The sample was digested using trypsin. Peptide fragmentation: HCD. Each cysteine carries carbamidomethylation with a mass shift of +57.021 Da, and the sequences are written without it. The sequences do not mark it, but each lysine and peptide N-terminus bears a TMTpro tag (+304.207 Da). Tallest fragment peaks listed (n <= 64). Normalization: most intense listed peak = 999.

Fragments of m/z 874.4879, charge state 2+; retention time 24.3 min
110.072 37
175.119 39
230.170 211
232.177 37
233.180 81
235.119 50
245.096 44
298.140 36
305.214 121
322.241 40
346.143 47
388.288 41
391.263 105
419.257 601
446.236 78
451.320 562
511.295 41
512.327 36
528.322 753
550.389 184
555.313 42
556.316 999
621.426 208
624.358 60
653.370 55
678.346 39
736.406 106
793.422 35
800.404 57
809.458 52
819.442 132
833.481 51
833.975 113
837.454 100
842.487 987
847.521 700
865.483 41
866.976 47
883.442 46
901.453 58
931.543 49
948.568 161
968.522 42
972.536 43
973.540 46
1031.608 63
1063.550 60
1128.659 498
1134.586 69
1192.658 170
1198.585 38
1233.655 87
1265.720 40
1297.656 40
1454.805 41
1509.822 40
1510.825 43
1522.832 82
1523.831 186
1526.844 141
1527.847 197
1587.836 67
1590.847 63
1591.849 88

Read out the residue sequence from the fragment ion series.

The neutral mass is 1746.961 Da for the 2+ precursor at m/z 874.4879.

y ladder, read from the C-terminal end, beginning with water plus a proton (19.018):
y1 451.320: +432.302 = K(+304.21)
y2 550.389: +99.069 = V
y3 621.426: +71.037 = A
y5 847.521: +226.095 = a mass that would fit E + P
y6 948.568: +101.047 = T
y8 1192.658: +244.090 = a mass that would fit M(+15.99) + P
Difference between MH+ and the last y ion: 555.31 = a mass that would fit H + N, after taking off the terminal +304.21

b ions in order from the N-terminus, measured from a proton (1.007):
b1 419.257: +418.250 = N with the terminal +304.21
b2 556.316: +137.059 = H
b3 653.370: +97.054 = P
b4 800.404: +147.034 = M(+15.99)
b5 901.453: +101.049 = T
b 1198.585: +297.132 = an unassigned stretch
b 1297.656: +99.071 = V
Taking water and the last b ion from MH+ leaves 432.30 = K(+304.21)

That gives NHPM[Oxidation]T[gap 226.095]AVK; these steps do not settle the rest.

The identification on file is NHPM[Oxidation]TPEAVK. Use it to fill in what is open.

Gap 226.095 -> PE (226.095)
Total: 1746.958 Da calculated, 1746.961 Da from the precursor.

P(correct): 99%
Matched peaks: 451.32 y1 +K | 550.39 y2 +V | 621.43 y3 +A | 847.52 y5 +PE | 948.57 y6 +T | 1192.66 y8 +PM[Oxidation] | 419.26 b1 +N | 556.32 b2 +H | 653.37 b3 +P | 800.40 b4 +M[Oxidation] | 901.45 b5 +T | 1198.59 b8 +PEA | 1297.66 b9 +V | 931.54 y6-NH3 | 1031.61 y7-CH4SO | 1128.66 y8-CH4SO | 1265.72 y9-CH4SO | 736.41 b4-CH4SO | 837.45 b5-CH4SO | 883.44 b5-H2O | 1063.55 b7-CH4SO | 1134.59 b8-CH4SO | 1233.66 b9-CH4SO | 391.26 a1 | 528.32 a2 | 842.49 prec-CH4SO(2+) | 865.48 prec-H2O(2+) | 235.12 int(HP) | 245.10 int(PM[Oxidation]) | 298.14 int(PEA) | 346.14 int(PM[Oxidation]T) | 110.07 Imm-H | 305.21 cleaved tag